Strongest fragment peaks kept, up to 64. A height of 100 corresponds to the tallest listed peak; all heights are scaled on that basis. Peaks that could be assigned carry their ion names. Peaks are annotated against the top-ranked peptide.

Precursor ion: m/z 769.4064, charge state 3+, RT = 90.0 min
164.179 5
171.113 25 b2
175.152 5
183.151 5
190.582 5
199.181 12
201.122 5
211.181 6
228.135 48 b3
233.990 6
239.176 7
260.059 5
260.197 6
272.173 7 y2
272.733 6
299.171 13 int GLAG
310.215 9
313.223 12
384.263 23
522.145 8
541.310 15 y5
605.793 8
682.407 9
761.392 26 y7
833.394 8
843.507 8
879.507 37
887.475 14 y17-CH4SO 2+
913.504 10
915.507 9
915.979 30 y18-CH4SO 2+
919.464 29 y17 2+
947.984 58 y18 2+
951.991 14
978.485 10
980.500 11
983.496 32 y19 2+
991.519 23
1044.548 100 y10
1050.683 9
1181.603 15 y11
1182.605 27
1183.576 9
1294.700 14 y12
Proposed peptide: GLGLAGPAM[+15.9949]DLLHPSVGYPATPR
Confidence in the match: 0.99
Modified residues: oxidation on M9 | Calculated mass: 2305.1889 Da | Bonds covered: 11 of 22 | From protein: Homeobox protein OTX1 (OTX1, P32242) | Protein positions: 14-36 | Species: Homo sapiens | Stretches of unproven order: G1-L2, P7-L11, P14-V16, G17-Y18, P19-T21, P22-R23

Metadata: Material from Homo sapiens was analysed. Spectra were acquired by HCD fragmentation.